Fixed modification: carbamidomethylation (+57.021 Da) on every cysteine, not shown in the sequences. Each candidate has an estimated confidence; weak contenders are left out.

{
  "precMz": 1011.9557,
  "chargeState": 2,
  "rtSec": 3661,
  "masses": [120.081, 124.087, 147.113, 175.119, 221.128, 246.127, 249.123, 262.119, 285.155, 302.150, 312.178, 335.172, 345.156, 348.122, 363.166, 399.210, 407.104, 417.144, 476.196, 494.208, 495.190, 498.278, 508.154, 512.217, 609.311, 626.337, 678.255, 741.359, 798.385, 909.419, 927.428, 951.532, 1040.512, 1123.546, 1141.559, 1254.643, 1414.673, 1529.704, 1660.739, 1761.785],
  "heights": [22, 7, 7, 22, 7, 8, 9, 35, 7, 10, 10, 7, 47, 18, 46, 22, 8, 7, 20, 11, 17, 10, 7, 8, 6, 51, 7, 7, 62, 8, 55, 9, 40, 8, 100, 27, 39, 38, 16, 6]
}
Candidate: [Carbamyl]-AFTMDCITLEGDQVSHR
Match probability: 0.99
Calculated mass: 2021.8935 Da; Matched intensity: 92%; Cleavages seen: 15 of 16; Taxon: Homo sapiens; Order taken from the database: A1-F2
Peaks accounted for:
y(1) +R: 175.119
y(2) +H: 312.178
y(3) +S: 399.210
y(4) +V: 498.278
y(5) +Q: 626.337
y(6) +D: 741.359
y(7) +G: 798.385
y(8) +E: 927.428
y(9) +L: 1040.512
y(10) +T: 1141.559
y(11) +I: 1254.643
y(12) +C: 1414.673
y(13) +D: 1529.704
y(14) +M: 1660.739
y(15) +T: 1761.785
b(2) +[Carbamyl]-AF: 262.119
b(3) +T: 363.166
b(4) +M: 494.208
y(5)-NH3: 609.311
y(8)-H2O: 909.419
y(10)-H2O: 1123.546
b(3)-H2O: 345.156
b(4)-H2O: 476.196
a(3): 335.172
int. FT-CO: 221.128
int. FT: 249.123
int. TMD: 348.122
int. MDC: 407.104
int. FTMD: 495.190
int. TMDC: 508.154
imm F: 120.081

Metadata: The origin of the sample is Homo sapiens. Recorded for this sample: clinical group: histologically normal; time: adult; material: CD4+ T cells; extract: basic reversed-phase peptide fractionation; method: basic reversed-phase fractionation, LTQ Orbitrap Elite; fraction: 06. The peptides come from proteins digested with trypsin. Ion dissociation was performed by HCD.